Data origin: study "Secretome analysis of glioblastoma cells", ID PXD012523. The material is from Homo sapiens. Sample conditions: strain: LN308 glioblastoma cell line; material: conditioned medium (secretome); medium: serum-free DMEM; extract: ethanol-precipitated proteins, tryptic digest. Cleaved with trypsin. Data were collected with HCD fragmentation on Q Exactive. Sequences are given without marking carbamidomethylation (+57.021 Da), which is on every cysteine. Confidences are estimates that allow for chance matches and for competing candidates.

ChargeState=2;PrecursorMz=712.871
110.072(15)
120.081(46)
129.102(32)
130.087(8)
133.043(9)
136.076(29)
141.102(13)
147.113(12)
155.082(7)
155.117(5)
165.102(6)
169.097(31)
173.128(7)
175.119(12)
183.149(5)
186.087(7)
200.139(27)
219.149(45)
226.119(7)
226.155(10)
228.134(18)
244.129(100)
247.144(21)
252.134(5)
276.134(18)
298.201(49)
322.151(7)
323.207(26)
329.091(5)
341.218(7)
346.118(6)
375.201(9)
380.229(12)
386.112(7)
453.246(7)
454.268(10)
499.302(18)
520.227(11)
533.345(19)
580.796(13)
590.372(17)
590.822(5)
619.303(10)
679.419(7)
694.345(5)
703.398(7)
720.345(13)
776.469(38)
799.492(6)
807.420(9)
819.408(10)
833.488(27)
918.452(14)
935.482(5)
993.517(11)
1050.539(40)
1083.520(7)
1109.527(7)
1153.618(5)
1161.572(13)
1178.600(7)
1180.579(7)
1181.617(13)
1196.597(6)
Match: VFQGCGPPKPLPAG
Chance of being right: 0.99
Mods: only the fixed ones
Calculated mass: 1423.7282 Da
Matched intensity: 57%
Bond coverage: 8 of 13
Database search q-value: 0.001
Neutral mass: 1423.727 Da
Peaks accounted for: 244.129: y(3), 120.081: F immonium, 219.149: a(2), 1050.539: y(11), 776.469: y(8), 169.097: internal PA, 833.488: y(9), 323.207: internal PPK, 247.144: b(2), 533.345: internal PPKPL, 276.134: internal FQ, 1161.572: y(12)-NH3, 141.102: internal PA-CO, 1181.617: b(11), 380.229: internal GPPK, 993.517: y(10), 454.268: y(5), 226.155: internal PK, 133.043: C(cam) immonium, 375.201: b(3), 186.087: internal QG, 679.419: y(7), 155.082: internal GP, 1178.600: y(12), 226.119: y(3)-H2O, 346.118: internal QGC, 1153.618: a(11), 252.134: internal GPP